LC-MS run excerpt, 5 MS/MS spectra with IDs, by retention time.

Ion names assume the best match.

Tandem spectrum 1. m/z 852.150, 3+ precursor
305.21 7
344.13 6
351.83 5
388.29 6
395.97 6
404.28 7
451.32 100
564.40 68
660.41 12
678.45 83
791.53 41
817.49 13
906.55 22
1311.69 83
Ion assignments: {"451.32": "y1", "564.40": "y2", "678.45": "y3", "791.53": "y4", "906.55": "y5", "1311.69": "y9", "660.41": "b3", "305.21": "tag ion"}
Peptide: [+304.2071]-RQAPSIATIGSTC[+57.0215]DLNLK[+304.2071] with an M+1 precursor
Match confidence: 90%
Intensity explained: 91%
Bond coverage: 7 of 17
Protein match: Filamin-C (FLNC, Q14315)
Location: 2142-2159

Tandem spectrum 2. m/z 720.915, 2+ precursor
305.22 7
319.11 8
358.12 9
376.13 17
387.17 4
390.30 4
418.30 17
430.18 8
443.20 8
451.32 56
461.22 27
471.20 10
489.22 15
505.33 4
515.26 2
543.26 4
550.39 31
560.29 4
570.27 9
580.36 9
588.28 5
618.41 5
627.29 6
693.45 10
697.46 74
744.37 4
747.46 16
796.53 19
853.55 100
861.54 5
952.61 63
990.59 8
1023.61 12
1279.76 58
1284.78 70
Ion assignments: {"451.32": "y1", "550.39": "y2", "697.46": "y3", "796.53": "y4", "853.55": "y5", "952.61": "y6", "319.11": "b3", "376.13": "b4", "489.22": "b5", "588.28": "b6", "744.37": "b8", "358.12": "b4-H2O", "471.20": "b5-H2O", "570.27": "b6-H2O", "627.29": "b7-H2O", "461.22": "a5", "560.29": "a6", "305.22": "tag ion"}
Peptide: C[+57.0215]GTGIVGVFVK[+304.2071]
Match confidence: 99%
Intensity explained: 65%
Bond coverage: 8 of 10
Protein match: PDZ and LIM domain protein 1 (PDLIM1, O00151)
Location: 263-273

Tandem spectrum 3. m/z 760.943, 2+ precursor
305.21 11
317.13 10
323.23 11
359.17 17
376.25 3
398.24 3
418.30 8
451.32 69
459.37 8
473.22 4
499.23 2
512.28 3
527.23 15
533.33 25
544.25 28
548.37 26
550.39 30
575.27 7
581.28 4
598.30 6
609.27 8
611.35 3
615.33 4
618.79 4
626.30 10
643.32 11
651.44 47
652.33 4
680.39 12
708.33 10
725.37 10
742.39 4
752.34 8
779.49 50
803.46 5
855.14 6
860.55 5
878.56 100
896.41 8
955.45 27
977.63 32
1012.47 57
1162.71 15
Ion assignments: {"451.32": "y1", "550.39": "y2", "651.44": "y3", "779.49": "y4", "878.56": "y5", "977.63": "y6", "1162.71": "y8", "359.17": "b3", "473.22": "b4", "544.25": "b5", "643.32": "b6", "742.39": "b7", "860.55": "y5-H2O", "527.23": "b5-NH3", "626.30": "b6-NH3", "725.37": "b7-NH3", "615.33": "a6", "317.13": "internal MNA", "398.24": "internal AVVQ", "305.21": "tag ion"}
Peptide: NLMNAVVQTVK[+304.2071]
Match confidence: 99%
Intensity explained: 65%
Bond coverage: 8 of 10

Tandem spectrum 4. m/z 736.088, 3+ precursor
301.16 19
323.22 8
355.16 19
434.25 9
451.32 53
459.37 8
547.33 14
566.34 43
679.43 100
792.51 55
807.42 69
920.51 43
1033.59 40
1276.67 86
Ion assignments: {"451.32": "y1", "566.34": "y2", "679.43": "y3", "792.51": "y4", "434.25": "b1", "547.33": "b2", "807.42": "b4", "920.51": "b5", "1033.59": "b6", "1276.67": "b8"}
Peptide: [+304.2071]-EIMEILNEHLLDK[+304.2071] with an M+1 precursor
Match confidence: 99%
Intensity explained: 90%
Bond coverage: 10 of 12
Protein match: WASH complex subunit 4 (WASHC4, Q2M389)
Location: 663-675

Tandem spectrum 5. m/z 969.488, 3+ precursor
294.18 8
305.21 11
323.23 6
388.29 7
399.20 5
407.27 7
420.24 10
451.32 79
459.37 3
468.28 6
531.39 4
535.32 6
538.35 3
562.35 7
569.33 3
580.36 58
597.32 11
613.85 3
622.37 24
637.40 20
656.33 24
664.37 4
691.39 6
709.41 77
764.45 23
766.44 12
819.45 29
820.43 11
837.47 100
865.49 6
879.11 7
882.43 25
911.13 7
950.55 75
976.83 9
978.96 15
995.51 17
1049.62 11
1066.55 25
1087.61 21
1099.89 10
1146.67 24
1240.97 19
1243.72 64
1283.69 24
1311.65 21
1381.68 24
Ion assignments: {"451.32": "y1", "637.40": "y2", "766.44": "y3", "837.47": "y4", "950.55": "y5", "1087.61": "y6", "420.24": "b1", "882.43": "b4", "995.51": "b5", "1066.55": "b6", "1381.68": "b9", "305.21": "tag ion"}
Peptide: [+304.2071]-DFWELASLDC[+57.0215]YNHLAEWK[+304.2071] with an M+1 precursor
Match confidence: 98%
Intensity explained: 43%
Bond coverage: 11 of 17
Protein match: DNA-dependent protein kinase catalytic subunit (PRKDC, P78527)
Location: 2992-3009

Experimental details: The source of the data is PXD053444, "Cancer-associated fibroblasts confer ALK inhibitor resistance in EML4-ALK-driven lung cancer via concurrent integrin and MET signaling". The sample analysed here came from Homo sapiens. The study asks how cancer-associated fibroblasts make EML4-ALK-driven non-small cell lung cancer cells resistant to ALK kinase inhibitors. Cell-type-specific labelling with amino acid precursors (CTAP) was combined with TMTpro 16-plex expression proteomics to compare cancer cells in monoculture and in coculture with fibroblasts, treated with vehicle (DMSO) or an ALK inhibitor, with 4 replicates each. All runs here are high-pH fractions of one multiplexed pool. Urea lysis, reduction/alkylation, Lys-C digestion, TMTpro 16-plex labelling, pooling, high-pH reversed-phase fractionation into 24 concatenated fractions; nanoLC C18 120-min gradient, Q Exactive HF-X, top-20 DDA. Conditions of this sample: run type: fraction series; extract: whole proteome (no phospho-enrichment); tmt channels: vehicle (DMSO) or ALK inhibitor (AL1), monoculture or coculture with fibroblasts, 4 replicates each; fraction: 18.